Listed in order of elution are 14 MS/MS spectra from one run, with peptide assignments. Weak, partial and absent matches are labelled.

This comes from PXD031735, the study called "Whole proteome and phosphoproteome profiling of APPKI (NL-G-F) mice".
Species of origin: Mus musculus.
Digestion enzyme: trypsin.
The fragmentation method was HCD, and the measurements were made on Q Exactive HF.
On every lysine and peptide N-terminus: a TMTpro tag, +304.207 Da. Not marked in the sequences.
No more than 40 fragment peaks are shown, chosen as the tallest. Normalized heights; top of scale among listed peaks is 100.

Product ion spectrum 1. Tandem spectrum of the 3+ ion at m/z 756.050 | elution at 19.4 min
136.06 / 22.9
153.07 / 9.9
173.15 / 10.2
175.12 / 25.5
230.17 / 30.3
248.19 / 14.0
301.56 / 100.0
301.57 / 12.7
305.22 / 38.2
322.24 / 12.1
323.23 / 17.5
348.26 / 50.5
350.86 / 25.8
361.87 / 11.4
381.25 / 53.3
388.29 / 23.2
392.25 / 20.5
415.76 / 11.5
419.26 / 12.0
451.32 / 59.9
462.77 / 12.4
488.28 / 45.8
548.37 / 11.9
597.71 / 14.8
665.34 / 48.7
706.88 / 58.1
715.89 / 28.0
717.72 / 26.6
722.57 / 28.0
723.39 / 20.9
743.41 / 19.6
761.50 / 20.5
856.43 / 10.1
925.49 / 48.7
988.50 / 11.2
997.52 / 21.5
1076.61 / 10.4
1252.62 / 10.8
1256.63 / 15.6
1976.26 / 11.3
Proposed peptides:
- STGDSQNLGSSS(ph)PGRK | high
Share of listed intensity explained: 28%
Protein: Growth arrest-specific protein 7 (Gas7, Q60780)
Measured neutral mass: 2265.128 Da
Peak assignments: cleaved tag 305.22, y4^2 381.25, b1 392.25, y5-H3PO4^2 415.76, y1 451.32, b4 665.34, prec-H3PO4^3 723.39, y4 761.50, y6-H2O 997.52

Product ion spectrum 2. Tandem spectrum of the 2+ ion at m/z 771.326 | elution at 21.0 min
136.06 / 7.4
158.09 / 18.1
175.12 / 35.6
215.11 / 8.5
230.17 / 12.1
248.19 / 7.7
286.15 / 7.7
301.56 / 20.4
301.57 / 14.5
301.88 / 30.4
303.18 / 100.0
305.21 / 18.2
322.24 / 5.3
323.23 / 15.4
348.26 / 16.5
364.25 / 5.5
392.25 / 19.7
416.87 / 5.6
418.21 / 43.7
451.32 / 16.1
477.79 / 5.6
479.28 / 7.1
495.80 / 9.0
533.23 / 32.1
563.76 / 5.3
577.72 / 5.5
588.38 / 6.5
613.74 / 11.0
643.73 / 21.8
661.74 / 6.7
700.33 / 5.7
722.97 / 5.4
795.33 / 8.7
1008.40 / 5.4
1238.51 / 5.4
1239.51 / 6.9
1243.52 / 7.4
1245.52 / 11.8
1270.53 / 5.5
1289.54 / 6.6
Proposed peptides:
- SSTS(ph)FDDDAGR | low
- SST(ph)SFDDDAGR | low
The fragments leave the site open.
Protein: Protein piccolo (Pclo, Q9QYX7)
Measured neutral mass: 1540.637 Da
Peak assignments (first sequence): y1-NH3 158.09, y1 175.12, y2-NH3 215.11, y3-NH3 286.15, y3 303.18, cleaved tag 305.21, a1 364.25, b1 392.25, y4 418.21, b2 479.28, y5 533.23, y7 795.33

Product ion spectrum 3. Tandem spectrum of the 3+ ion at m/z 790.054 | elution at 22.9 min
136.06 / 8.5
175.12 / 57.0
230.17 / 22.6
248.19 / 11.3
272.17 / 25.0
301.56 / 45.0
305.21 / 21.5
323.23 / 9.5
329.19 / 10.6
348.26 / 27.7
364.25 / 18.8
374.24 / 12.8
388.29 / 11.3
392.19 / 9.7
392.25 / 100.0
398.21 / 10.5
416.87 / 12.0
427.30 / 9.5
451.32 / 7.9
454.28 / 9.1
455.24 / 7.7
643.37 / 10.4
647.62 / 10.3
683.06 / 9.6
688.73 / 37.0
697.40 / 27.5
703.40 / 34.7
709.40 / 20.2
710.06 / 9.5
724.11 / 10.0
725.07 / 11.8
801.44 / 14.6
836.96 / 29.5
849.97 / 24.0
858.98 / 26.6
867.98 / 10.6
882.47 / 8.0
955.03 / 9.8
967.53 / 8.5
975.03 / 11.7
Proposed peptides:
- SPPGGTHGS(ph)LKTS(ph)AM(ox)R | low
- SPPGGTHGS(ph)LKT(ph)SAM(ox)R | very low
- SPPGGTHGSLKT(ph)S(ph)AM(ox)R | very low
The fragments leave the site open.
Protein: Adhesion G protein-coupled receptor L1 (Adgrl1, Q80TR1)
Measured neutral mass: 2367.140 Da
Peak assignments (first sequence): y1 175.12, cleaved tag 305.21, y3-CH4SO 329.19, a1 364.25, b1 392.25, b4 643.37, b6 801.44, b14-H3PO4^2 975.03

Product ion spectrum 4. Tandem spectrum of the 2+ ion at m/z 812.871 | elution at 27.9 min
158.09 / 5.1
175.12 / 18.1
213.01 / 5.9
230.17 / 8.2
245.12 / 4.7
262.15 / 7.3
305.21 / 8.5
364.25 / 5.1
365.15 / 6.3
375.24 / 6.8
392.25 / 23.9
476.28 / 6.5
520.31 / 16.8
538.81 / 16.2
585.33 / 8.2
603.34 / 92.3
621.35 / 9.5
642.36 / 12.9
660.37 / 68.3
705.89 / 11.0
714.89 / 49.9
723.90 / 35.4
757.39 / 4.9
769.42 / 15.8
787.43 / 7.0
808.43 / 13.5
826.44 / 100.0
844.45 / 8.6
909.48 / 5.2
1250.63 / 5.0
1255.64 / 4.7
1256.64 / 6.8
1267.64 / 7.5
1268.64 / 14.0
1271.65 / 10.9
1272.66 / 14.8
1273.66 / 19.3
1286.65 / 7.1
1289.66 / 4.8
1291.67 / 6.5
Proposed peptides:
- SQT(ph)PS(ph)PSTLSR | moderate
- SQT(ph)PSPS(ph)TLSR | very low
- SQTPS(ph)PS(ph)TLSR | very low
The fragments leave the site open.
Protein: Ral GTPase-activating protein subunit alpha-1 (Ralgapa1, Q6GYP7)
Measured neutral mass: 1623.727 Da
Peak assignments (first sequence): y1-NH3 158.09, y1 175.12, y2-NH3 245.12, y2 262.15, cleaved tag 305.21, a1 364.25, y3 375.24, b1 392.25, y4 476.28, b2 520.31, b3-H3PO4 603.34, y6-H2O 642.36, y6 660.37, y8-H3PO4 826.44

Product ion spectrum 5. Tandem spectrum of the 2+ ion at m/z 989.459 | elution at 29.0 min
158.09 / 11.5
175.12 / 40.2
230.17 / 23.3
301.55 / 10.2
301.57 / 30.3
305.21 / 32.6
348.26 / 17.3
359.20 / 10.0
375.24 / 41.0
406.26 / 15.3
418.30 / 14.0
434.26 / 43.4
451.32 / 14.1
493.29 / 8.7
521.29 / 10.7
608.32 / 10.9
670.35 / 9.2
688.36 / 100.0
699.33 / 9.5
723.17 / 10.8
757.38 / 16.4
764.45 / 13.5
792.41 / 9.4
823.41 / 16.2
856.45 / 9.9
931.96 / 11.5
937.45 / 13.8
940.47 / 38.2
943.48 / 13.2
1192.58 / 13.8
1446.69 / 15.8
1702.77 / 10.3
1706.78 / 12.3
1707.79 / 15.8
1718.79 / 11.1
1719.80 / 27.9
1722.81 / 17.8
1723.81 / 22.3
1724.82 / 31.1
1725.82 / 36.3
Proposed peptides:
- ESSTNNSVS(ph)PSESLR | very high
Share of listed intensity explained: 56%
Protein: Transducin-like enhancer protein 3 (Tle3, Q08122)
Measured neutral mass: 1976.903 Da
Peak assignments: y1-NH3 158.09, y1 175.12, cleaved tag 305.21, y3 375.24, a1 406.26, b1 434.26, a2 493.29, b2 521.29, b3 608.32, y6-H2O 670.35, y6 688.36, y7-H3PO4 757.38, b5 823.41, y8-H3PO4 856.45, b6 937.45, prec-H3PO4^2 940.47, y9-H3PO4 943.48, b9-H3PO4 1192.58, y14-H3PO4 1446.69

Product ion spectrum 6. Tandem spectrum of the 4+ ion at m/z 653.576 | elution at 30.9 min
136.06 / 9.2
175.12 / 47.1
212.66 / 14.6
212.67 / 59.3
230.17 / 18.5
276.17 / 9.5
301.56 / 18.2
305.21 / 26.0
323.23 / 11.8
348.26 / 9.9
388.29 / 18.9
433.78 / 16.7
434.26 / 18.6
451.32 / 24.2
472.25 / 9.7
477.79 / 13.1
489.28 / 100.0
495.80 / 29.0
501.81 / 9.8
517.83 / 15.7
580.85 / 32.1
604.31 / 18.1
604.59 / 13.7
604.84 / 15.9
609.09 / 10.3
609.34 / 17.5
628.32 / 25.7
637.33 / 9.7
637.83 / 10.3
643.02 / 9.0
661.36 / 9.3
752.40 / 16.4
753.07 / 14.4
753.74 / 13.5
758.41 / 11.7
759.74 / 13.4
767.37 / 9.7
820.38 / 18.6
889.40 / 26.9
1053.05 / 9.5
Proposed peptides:
- EKPAGS(ph)PIRS(ph)SEDVSQR | moderate
- EKPAGS(ph)PIRSS(ph)EDVSQR | very low
The fragments leave the site open.
Protein: MAP kinase-activating death domain protein (Madd, Q80U28)
Measured neutral mass: 2610.275 Da
Peak assignments (first sequence): y1 175.12, cleaved tag 305.21, b2^2 433.78, b1 434.26, y4-NH3 472.25, y4 489.28, b4^2 517.83, b6-H3PO4^2 580.85, y5 604.31, y11-H3PO4^2 628.32, y7 820.38, y8-H3PO4 889.40

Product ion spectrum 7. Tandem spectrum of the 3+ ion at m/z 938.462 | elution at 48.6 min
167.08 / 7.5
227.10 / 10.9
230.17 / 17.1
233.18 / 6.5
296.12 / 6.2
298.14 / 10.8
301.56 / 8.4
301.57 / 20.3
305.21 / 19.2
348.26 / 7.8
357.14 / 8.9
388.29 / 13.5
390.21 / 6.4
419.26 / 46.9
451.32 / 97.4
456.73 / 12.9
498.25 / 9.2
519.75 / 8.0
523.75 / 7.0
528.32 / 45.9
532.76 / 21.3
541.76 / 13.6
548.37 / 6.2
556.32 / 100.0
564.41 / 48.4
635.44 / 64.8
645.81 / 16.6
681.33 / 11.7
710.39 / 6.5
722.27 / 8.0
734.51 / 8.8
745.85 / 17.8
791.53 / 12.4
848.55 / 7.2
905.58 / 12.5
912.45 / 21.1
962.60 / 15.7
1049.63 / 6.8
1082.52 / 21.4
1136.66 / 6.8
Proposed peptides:
- NHPGSDT(ph)SPEAEASSGGGGVALK | low
- NHPGSDTS(ph)PEAEASSGGGGVALK | very low
The fragments leave the site open.
Protein: Large neutral amino acids transporter small subunit 2 (Slc7a8, Q9QXW9)
Measured neutral mass: 2812.364 Da
Peak assignments (first sequence): int(PE) 227.10, int(PEA) 298.14, cleaved tag 305.21, int(PGSD) 357.14, b5-H2O^2 390.21, b1 419.26, y1 451.32, b6^2 456.73, b7-H3PO4^2 498.25, a2 528.32, b8-H3PO4^2 541.76, b2 556.32, y2 564.41, y3 635.44, b4 710.39, y4 734.51, y5 791.53, y6 848.55, y7 905.58, b6 912.45, y8 962.60, y9 1049.63, b8-H3PO4 1082.52, y10 1136.66

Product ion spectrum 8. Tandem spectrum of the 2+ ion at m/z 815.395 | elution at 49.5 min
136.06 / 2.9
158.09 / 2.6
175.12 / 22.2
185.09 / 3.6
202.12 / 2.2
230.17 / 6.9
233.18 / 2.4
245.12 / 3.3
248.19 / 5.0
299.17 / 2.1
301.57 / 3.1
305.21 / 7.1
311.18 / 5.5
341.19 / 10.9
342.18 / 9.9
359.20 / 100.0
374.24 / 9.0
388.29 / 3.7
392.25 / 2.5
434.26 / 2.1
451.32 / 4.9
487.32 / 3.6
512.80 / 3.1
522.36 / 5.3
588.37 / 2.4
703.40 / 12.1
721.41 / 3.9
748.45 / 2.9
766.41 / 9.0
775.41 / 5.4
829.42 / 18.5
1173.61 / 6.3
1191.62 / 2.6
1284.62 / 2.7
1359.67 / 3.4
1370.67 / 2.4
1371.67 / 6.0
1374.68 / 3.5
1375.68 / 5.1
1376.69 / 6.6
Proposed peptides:
- SLT(ph)DLNQDPSR | low
- S(ph)LTDLNQDPSR | very low
The fragments leave the site open.
Protein: Phospholipid phosphatase-related protein type 4 (Plppr4, Q7TME0)
Measured neutral mass: 1628.775 Da
Peak assignments (first sequence): y1-NH3 158.09, y1 175.12, int(PS) 185.09, y2-NH3 245.12, cleaved tag 305.21, y3-H2O 341.19, y3-NH3 342.18, y3 359.20, b1 392.25, b2-H2O 487.32, b3-H3PO4 588.37, b4-H3PO4 703.40, prec-H3PO4^2 766.41, y7 829.42, b8-H3PO4 1173.61

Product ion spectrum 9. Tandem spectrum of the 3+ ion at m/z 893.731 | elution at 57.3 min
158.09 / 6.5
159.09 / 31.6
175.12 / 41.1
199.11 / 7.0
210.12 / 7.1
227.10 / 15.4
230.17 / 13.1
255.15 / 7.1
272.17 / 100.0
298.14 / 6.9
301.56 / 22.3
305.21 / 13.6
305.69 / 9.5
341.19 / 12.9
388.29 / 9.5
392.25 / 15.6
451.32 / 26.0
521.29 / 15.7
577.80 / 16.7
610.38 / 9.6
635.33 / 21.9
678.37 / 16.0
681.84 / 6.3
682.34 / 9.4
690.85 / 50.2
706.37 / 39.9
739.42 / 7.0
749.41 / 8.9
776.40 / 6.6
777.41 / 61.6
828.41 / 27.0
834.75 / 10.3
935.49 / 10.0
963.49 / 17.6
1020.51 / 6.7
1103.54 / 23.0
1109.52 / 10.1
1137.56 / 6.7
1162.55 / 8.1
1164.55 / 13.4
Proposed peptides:
- SEGGAAWGT(ph)PEASQEELRS(ph)PR | very high
Share of listed intensity explained: 76%
Protein: Striated muscle-specific serine/threonine-protein kinase (Speg, Q62407)
Measured neutral mass: 2678.171 Da
Peak assignments: y1-NH3 158.09, immonium W 159.09, y1 175.12, int(PE-CO) 199.11, int(PE) 227.10, y2-NH3 255.15, y2 272.17, y4^2 298.14, cleaved tag 305.21, y5-H3PO4^2 305.69, y3-H3PO4 341.19, b1 392.25, b2 521.29, y10-H3PO4^2 577.80, y5-H3PO4 610.38, b4 635.33, a5 678.37, y12-H3PO4^2 690.85, b5 706.37, y6-H3PO4 739.42, a6 749.41, b6 777.41, a7 935.49, b7 963.49, b8 1020.51, b9-H3PO4 1103.54

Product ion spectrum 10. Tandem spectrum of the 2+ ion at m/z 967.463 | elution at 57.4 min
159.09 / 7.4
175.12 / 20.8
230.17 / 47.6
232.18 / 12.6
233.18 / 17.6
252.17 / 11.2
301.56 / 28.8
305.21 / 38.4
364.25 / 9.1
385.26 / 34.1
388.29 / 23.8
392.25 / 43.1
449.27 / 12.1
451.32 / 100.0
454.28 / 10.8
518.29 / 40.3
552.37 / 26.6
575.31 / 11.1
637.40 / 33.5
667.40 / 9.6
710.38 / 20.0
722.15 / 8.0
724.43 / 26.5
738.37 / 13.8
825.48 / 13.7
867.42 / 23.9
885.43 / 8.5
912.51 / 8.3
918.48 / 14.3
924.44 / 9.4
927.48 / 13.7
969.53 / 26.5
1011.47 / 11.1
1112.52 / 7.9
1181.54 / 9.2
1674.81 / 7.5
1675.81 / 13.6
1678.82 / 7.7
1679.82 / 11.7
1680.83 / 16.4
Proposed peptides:
- SGS(ph)GYEGSTSWK | very high
Share of listed intensity explained: 56%
Protein: C-type lectin domain family 2 member L (Clec2l, P0C7M9)
Measured neutral mass: 1932.911 Da
Peak assignments: immonium W 159.09, cleaved tag 305.21, a1 364.25, b1 392.25, b2 449.27, y1 451.32, b3-H3PO4 518.29, b4-H3PO4 575.31, y2 637.40, y3 724.43, b5-H3PO4 738.37, y4 825.48, b6-H3PO4 867.42, y5 912.51, prec-H3PO4^2 918.48, b7-H3PO4 924.44, y6 969.53, b8-H3PO4 1011.47, b9-H3PO4 1112.52

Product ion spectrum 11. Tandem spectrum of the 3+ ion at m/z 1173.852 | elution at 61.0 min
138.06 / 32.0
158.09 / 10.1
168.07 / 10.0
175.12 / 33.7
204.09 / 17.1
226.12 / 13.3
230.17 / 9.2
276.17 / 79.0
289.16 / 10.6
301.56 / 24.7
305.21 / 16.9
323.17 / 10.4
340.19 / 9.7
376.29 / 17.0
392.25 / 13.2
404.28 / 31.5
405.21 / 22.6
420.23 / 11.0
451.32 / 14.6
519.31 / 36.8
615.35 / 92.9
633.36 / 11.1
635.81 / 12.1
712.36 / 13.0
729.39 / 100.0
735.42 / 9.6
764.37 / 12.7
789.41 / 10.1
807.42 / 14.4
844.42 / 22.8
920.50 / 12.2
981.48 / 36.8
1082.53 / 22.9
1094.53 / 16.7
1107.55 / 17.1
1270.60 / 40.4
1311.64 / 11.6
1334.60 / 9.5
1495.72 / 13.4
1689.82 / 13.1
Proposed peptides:
- SLTEM(ox)S(ph)SDFGHSSPPPQPPSM(ox)NSLSSENR | very low
- SLTEM(ox)SS(ph)DFGHSSPPPQPPSM(ox)NSLSSENR | very low
- SLTEM(ox)SSDFGHSS(ph)PPPQPPSM(ox)NSLSSENR | very low
The fragments leave the site open.
Measured neutral mass: 3518.534 Da
Peak assignments (first sequence): y1-NH3 158.09, y1 175.12, y2 289.16, cleaved tag 305.21, b1 392.25, b4 735.42, y12-CH4SO 1270.60, y12 1334.60, y14-CH4SO 1495.72, y16-CH4SO 1689.82

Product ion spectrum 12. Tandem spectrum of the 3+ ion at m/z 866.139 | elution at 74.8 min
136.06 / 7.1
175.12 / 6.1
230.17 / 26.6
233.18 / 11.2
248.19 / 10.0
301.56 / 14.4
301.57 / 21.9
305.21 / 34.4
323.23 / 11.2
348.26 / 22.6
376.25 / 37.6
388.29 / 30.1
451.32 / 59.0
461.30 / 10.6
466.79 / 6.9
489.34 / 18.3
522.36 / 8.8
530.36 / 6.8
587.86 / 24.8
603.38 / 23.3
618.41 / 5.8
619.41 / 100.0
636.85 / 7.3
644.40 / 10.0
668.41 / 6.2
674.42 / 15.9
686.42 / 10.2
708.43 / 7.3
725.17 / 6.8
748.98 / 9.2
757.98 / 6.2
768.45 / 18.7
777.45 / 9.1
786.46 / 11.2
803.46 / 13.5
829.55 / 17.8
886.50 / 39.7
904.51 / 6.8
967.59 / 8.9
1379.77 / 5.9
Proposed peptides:
- ALNAET(ph)PKSS(ph)PLPAK | high
- ALNAET(ph)PKS(ph)SPLPAK | very low
The fragments leave the site open.
Share of listed intensity explained: 58%
Protein: 7SK snRNA methylphosphate capping enzyme (Mepce, Q8K3A9)
Measured neutral mass: 2595.395 Da
Peak assignments (first sequence): cleaved tag 305.21, a1 348.26, b1 376.25, y1 451.32, b2 489.34, y2 522.36, int(PK) 530.36, b3 603.38, y3 619.41, b4 674.42, b8-H3PO4^2 708.43, y9-H3PO4^2 757.98, b5 803.46, y5 829.55, b6-H3PO4 886.50

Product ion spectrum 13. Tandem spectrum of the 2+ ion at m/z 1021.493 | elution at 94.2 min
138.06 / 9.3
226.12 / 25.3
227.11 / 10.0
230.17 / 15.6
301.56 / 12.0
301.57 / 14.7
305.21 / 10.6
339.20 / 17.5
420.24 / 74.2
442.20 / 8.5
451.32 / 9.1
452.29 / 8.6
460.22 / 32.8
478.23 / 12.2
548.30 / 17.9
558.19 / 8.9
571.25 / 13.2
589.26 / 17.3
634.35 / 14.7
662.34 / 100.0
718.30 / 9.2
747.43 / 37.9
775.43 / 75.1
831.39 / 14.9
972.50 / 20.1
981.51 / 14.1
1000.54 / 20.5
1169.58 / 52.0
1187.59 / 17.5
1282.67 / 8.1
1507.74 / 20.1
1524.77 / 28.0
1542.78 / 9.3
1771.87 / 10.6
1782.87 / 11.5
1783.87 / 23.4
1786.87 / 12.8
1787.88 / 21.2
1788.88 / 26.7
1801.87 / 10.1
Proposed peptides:
- DQNLPQILEESRS(ph)E | moderate
- DQNLPQILEES(ph)RSE | very low
The fragments leave the site open.
Protein: Contactin-associated protein 1 (Cntnap1, O54991)
Measured neutral mass: 2040.971 Da
Peak assignments (first sequence): int(PQ) 226.12, cleaved tag 305.21, int(LPQ) 339.20, b1 420.24, int(LPQI) 452.29, y4-H3PO4 460.22, b2 548.30, y4 558.19, y5-H3PO4 589.26, a3 634.35, b3 662.34, y6-H3PO4 718.30, a4 747.43, b4 775.43, y7-H3PO4 831.39, prec-H3PO4^2 972.50, b6 1000.54, y10-H3PO4 1169.58, y11-H3PO4 1282.67, y13-H3PO4 1524.77

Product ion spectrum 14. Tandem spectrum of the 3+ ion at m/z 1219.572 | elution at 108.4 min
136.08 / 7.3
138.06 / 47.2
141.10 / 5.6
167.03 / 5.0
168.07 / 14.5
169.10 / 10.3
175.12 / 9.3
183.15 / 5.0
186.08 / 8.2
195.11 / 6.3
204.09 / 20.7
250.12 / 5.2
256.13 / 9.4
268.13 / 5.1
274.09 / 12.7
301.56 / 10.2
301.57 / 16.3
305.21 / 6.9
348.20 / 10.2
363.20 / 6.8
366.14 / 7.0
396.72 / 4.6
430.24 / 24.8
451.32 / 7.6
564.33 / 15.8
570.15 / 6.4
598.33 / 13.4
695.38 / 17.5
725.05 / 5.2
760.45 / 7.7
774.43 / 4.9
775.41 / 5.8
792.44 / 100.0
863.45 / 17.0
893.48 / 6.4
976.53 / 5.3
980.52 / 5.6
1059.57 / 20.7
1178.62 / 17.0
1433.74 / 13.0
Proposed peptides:
- GTTPSDLT(ph)PDDS(ph)PLQSFPASPTSTPPPAPASR | low
- GTTPSDLT(ph)PDDSPLQS(ph)FPASPTSTPPPAPASR | very low
- GTTPSDLTPDDS(ph)PLQS(ph)FPASPTSTPPPAPASR | very low
The fragments leave the site open.
Protein: Junctophilin-3 (Jph3, Q9ET77)
Measured neutral mass: 3655.694 Da
Peak assignments (first sequence): int(PA-CO) 141.10, int(PA) 169.10, y1 175.12, int(PP) 195.11, int(PAS) 256.13, cleaved tag 305.21, y7^2 348.20, int(PPPA) 363.20, y8^2 396.72, y4 430.24, b3 564.33, y6 598.33, y7 695.38, y8-H2O 774.43, y8-NH3 775.41, y8 792.44, b6 863.45, y9 893.48, b7 976.53, y10 980.52, b8-H3PO4 1059.57, y12 1178.62, y15 1433.74